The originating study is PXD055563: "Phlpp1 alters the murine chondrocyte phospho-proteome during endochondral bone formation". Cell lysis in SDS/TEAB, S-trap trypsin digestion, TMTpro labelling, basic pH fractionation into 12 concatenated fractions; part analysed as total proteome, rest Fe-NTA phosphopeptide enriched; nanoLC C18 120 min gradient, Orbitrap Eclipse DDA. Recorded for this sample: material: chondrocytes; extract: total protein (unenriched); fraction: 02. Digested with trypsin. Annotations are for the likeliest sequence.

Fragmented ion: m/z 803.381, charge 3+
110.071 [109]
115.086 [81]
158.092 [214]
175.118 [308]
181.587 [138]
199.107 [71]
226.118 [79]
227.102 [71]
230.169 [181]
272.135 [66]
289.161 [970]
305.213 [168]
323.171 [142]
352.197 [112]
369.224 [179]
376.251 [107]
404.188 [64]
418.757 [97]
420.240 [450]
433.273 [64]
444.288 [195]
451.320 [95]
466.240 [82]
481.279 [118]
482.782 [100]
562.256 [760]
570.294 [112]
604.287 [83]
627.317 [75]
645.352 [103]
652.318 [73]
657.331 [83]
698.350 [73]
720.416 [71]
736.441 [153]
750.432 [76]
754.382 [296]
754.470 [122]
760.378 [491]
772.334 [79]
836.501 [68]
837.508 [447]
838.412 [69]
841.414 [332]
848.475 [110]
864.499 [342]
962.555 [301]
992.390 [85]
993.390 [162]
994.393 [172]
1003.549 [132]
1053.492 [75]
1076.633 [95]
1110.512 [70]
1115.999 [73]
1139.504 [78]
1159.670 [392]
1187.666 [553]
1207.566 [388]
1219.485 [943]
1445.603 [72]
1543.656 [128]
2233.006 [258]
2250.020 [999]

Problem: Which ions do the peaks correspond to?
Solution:
* 760.378 = b4
* 420.240 = b1
* 1207.566 = y13
* 841.414 = y9
* 175.118 = y1
* 754.382 = y8
* 158.092 = y1-NH3
* 369.224 = y3
* 305.213 = intact tag
* 352.197 = y3-NH3
* 645.352 = b3
* 604.287 = y13^2
* 657.331 = y7
* 1053.492 = y11
* 1110.512 = y12

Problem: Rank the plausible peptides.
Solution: [TMTpro]-DPQDPSQEPGPDSPGGSSPPR (confidence 99%)
Probable second peptide in the scan: [TMTpro]-RFQQPPQPEGEEDASDGGR, charge 3, m/z 802.05; its peaks: y3 289.161, y4 404.188, y6 562.256, b3 736.441, b4 864.499, y10 992.390